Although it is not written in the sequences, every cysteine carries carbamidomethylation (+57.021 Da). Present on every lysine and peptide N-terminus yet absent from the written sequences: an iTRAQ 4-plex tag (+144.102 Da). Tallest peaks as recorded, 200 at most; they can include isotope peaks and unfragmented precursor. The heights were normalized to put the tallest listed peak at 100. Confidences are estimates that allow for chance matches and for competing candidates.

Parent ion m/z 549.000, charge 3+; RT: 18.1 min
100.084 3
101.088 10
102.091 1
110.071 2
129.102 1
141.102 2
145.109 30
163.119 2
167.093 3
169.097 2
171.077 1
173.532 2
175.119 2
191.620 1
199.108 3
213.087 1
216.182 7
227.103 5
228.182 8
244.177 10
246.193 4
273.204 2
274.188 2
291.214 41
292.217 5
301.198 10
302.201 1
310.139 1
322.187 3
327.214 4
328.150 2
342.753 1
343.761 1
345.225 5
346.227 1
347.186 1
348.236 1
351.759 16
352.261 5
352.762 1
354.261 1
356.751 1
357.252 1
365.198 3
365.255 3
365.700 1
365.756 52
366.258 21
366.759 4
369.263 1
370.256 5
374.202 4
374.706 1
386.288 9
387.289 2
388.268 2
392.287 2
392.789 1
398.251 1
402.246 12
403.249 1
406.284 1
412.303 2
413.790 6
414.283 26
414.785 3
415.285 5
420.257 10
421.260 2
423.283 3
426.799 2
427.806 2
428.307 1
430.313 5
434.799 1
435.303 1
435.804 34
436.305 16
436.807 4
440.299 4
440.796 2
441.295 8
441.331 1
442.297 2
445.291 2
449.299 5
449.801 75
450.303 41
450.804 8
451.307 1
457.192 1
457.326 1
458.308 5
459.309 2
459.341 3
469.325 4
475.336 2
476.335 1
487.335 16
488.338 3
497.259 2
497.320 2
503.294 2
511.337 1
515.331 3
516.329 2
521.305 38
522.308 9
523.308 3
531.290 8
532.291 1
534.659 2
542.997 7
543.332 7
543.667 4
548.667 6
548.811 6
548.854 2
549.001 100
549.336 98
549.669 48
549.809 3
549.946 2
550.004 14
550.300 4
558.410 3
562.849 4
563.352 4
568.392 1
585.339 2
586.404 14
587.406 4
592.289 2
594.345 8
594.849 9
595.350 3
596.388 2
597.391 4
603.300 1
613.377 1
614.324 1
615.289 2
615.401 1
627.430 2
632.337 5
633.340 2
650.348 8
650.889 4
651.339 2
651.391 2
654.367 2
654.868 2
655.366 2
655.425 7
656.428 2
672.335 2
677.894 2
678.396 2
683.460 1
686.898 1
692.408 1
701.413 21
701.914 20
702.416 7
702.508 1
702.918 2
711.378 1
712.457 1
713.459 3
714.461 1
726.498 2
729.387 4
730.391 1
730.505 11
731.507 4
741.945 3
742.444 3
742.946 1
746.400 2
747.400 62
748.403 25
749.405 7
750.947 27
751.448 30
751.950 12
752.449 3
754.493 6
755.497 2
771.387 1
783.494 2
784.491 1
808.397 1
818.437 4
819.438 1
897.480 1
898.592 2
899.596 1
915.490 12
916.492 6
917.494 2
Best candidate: VTIKPAPETEK
Conf.: 99%
Other possibilities: none found
Calculated monoisotopic mass: 1643.9823 Da
Intensity explained: 73%
Cleavages seen: 10 of 10
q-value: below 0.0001
Protein match: Complement C3 (C3, P01024)
Position in protein: 1365-1375
Organism: Homo sapiens
Residues the ladder does not order: none
Fragment matches: PA-28 internal (141.102); cleaved tag (145.109); PA internal (169.097); PE-28 internal (199.108); a1 (216.182); PE internal (227.103); b1 (244.177); y1-18 (273.204); y1-17 (274.188); y1 (291.214); y1+i (292.217); PET-18 internal (310.139); b2-18 (327.214); PET internal (328.150); b2 (345.225); b2+i (346.227); b4-18^2 (356.751); b4-18^2+i (357.252); y5-18^2 (365.198); y5-18^2+i (365.700); b4^2 (365.756); b4^2+i (366.258); b4^2+2i (366.759); KP internal (370.256); y5^2 (374.202); y5^2+i (374.706); IK internal (386.288); IK internal+i (387.289); y2-18 (402.246); y2-18+i (403.249); b5^2 (414.283); b5^2+i (414.785); y2 (420.257); y2+i (421.260); a3 (430.313); b3-18 (440.299); KPA internal (441.295); KPA internal+i (442.297); b6^2 (449.801); b6^2+i (450.303); b6^2+2i (450.804); b6^2+3i (451.307); PETE internal (457.192); b3 (458.308); b3+i (459.309); TIK-18 internal (469.325); TIK internal (487.335); TIK internal+i (488.338); y3-18 (503.294); y3 (521.305); y3+i (522.308); y3+2i (523.308); parent-18^3 (542.997); parent-18^3+i (543.332); parent-18^3+2i (543.667); parent^3 (549.001); parent^3+i (549.336); parent^3+2i (549.669); parent^3+3i (550.004); b8^2 (562.849); b8^2+i (563.352); y8-18^2 (585.339); y8^2 (594.345); y8^2+i (594.849); y8^2+2i (595.350); b9^2 (613.377); y4-18 (632.337); y4-18+i (633.340); y4 (650.348); y9^2 (650.889); y9^2+i (651.391); b10^2 (677.894); b10^2+i (678.396); y10-18^2 (692.408); y10^2 (701.413); y10^2+i (701.914); y10^2+2i (702.416); a4 (702.508); y10^2+3i (702.918); y5-18 (729.387); y5-18+i (730.391); b4 (730.505); b4+i (731.507); y5 (747.400); y5+i (748.403); y5+2i (749.405); y6 (818.437); y6+i (819.438); y7-18 (897.480); b6 (898.592); b6+i (899.596); y7 (915.490); y7+i (916.492); y7+2i (917.494)

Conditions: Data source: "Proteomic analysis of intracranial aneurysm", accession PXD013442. Sample organism: Homo sapiens. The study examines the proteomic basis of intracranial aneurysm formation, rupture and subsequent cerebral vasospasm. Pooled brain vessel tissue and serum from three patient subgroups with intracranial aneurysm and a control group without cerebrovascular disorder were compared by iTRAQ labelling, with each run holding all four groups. Proteins were proteolysed with trypsin. Fragmentation was carried out by HCD, with LTQ Orbitrap as the instrument.